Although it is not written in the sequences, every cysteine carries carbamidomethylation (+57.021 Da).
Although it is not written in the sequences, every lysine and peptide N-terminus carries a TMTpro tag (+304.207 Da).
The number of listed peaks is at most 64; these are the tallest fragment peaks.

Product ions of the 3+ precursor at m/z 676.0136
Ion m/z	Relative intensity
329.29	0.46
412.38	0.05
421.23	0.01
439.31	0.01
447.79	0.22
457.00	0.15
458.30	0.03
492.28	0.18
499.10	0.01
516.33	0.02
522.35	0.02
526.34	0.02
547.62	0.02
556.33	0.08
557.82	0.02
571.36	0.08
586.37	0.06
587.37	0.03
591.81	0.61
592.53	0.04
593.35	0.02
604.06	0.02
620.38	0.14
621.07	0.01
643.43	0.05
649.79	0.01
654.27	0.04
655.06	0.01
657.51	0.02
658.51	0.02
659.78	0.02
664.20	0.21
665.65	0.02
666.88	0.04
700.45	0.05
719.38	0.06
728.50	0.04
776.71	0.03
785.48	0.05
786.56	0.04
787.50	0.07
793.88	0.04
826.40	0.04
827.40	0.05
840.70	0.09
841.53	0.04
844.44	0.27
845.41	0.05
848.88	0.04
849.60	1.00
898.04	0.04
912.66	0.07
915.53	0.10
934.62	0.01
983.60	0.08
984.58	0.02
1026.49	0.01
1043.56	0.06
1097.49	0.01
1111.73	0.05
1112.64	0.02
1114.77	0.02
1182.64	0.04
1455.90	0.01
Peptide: D(-h2o)ALGPTAAQAGSENQPGR, 80%
Neutral mass: 2025.019 Da
Marked peaks: y(3) (329.29); b(7)-H2O++ (447.79); b(7)++ (457.00); y(9)++ (458.30); b(8)++ (492.28); b(9)++ (556.33); y(11)++ (557.82); y(5) (571.36); b(3) (586.37); b(10)++ (591.81); b(11)++ (620.38); b(4) (643.43); b(12)++ (664.20); y(6) (700.45); b(13)++ (728.50); b(14)++ (785.48); y(7) (787.50); y(8)-H2O (826.40); y(8)-NH3 (827.40); b(15)-H2O++ (840.70); y(8) (844.44); y(8) 13C (845.41); b(15)++ (849.60); b(16)++ (898.04); b(7) (912.66); y(9) (915.53); b(8) (983.60); b(8) 13C (984.58); y(10) (1043.56); b(9) (1111.73); b(9) 13C (1112.64); b(10) (1182.64); b(13) (1455.90)

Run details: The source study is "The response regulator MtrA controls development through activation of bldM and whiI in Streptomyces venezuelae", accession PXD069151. Sample organism: Streptomyces venezuelae. Mycelium from 5-day agar colonies lysed (SDS, French press, boiling), methanol/chloroform precipitated, trypsin digested, TMT16plex (12 channels) labelled, pooled, high-pH reversed-phase fractionated, analysed on Orbitrap Eclipse with RTS. Experimental condition: strain: NRRL B-65442; material: mycelium from agar colonies; time: 5 days; mixed channels: wild type and mtrA deletion, each on MYM agar and R2YE agar; genome: NZ_CP018074.1. Digestion was done with trypsin. Peptides were fragmented with CID and the spectra were recorded on Orbitrap Eclipse. The fragment scans are low resolution (about ±0.5 m/z).